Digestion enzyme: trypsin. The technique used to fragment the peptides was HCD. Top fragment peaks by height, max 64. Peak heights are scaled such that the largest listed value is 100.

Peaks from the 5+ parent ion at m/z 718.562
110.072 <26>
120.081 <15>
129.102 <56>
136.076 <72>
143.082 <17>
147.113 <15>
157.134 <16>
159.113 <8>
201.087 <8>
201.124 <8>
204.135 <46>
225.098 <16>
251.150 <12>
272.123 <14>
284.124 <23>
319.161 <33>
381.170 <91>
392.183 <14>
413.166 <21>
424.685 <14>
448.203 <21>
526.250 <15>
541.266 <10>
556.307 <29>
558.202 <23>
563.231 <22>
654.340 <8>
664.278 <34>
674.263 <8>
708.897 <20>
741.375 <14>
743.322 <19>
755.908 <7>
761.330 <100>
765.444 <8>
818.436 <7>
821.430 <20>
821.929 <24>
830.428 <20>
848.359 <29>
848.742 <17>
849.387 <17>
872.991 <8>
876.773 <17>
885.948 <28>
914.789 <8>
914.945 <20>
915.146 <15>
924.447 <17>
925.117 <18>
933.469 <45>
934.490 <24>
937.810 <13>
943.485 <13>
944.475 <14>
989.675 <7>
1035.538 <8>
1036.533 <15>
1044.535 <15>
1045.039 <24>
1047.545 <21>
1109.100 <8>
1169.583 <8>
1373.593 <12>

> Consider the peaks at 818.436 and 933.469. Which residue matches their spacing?
Observed difference: 115.033. Matching residue: aspartate (D). Residue mass: 115.027.

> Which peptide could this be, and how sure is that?
KAQLDYVDLYLIHSPMSLKPGEELSPTDEN[+0.9840]GK
ID confidence: 0.99
Competing matches: none

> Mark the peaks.
147.113 is y1 +K | 204.135 is y2 +G | 319.161 is y3 +N[+0.9840] | 448.203 is y4 +E | 563.231 is y5 +D | 664.278 is y6 +T | 761.330 is y7 +P | 381.170 is y7 2+ | 848.359 is y8 +S | 424.685 is y8 2+ | 1373.593 is y13 | 924.447 is y25 3+ | 556.307 is b5 | 818.436 is b7 +YV | 933.469 is b8 +D | 830.428 is b14 2+ | 944.475 is b16 2+ +PM | 1044.535 is b18 2+ +SL | 876.773 is b23 3+ | 943.485 is b25 3+ +LS | 129.102 is y1-H2O | 743.322 is y7-H2O | 821.430 is b14-H2O 2+ | 821.929 is b14-NH3 2+ | 1035.538 is b18-H2O 2+ | 201.124 is internal-SL | 225.098 is internal-HS | 251.150 is internal-IH | 284.124 is internal-PGE | 392.183 is internal-LDY | 413.166 is internal-PGEE | 526.250 is internal-PGEEL | 558.202 is internal-PTDEN[+0.9840] | 110.072 is immonium H | 136.076 is immonium Y | 1045.039 is b18 2+ 13C

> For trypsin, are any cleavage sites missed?
The peptide has 1, after K1.

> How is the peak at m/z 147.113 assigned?
The peak at m/z 147.113 is y1: the last residue (K), charge 1+.

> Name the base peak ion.
Peak at m/z 761.330, assigned y7: the last 7 residues (PTDENGK), charge 1+.

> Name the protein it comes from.
Aldo-keto reductase family 1 member C3 (AKR1C3, P42330), residues 105 to 136.